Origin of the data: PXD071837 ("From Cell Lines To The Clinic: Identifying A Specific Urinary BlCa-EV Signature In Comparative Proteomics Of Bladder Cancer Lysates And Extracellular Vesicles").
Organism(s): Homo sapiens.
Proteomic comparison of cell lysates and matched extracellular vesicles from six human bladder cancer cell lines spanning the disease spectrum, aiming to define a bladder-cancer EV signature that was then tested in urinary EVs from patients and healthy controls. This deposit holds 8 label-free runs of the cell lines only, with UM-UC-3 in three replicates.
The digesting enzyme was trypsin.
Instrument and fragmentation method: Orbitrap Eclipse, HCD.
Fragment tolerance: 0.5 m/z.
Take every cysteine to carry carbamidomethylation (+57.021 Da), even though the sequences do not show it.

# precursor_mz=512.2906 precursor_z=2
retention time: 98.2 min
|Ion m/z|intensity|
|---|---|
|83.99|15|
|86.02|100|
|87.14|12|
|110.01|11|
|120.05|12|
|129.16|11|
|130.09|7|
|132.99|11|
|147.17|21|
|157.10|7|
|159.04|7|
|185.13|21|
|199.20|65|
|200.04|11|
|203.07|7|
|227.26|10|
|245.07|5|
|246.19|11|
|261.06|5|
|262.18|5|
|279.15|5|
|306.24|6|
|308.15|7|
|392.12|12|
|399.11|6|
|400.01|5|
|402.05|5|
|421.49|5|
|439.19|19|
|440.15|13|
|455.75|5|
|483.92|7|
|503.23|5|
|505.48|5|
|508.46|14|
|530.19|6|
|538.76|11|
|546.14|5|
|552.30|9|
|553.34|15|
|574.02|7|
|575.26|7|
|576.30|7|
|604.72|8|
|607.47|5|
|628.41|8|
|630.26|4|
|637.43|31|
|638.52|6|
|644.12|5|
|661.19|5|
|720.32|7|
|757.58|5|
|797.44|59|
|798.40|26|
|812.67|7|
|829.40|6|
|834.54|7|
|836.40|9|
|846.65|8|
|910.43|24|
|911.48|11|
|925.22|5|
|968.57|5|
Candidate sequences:
1. LLCFMIVK, 0.98
Molecular formula: C48H82N10O10S2 | Theoretical neutral mass: 1022.5657 Da | Precursor error: +0.9 ppm | Share of listed intensity explained: 37% | Backbone bonds with an ion: 5 of 7 | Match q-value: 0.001 | Source protein: WASH complex subunit 5 (WASHC5, Q12768) | Observed mass: 1022.567 Da
Interpreted peaks:
- 120.05: imm(F)
- 129.16: y1-H2O
- 147.17: y1
- 199.20: a2
- 227.26: b2
- 246.19: y2
- 455.75: y7^2+
- 637.43: y5
- 638.52: y5 isotope
- 797.44: y6
- 798.40: y6 isotope
- 910.43: y7
- 911.48: y7 isotope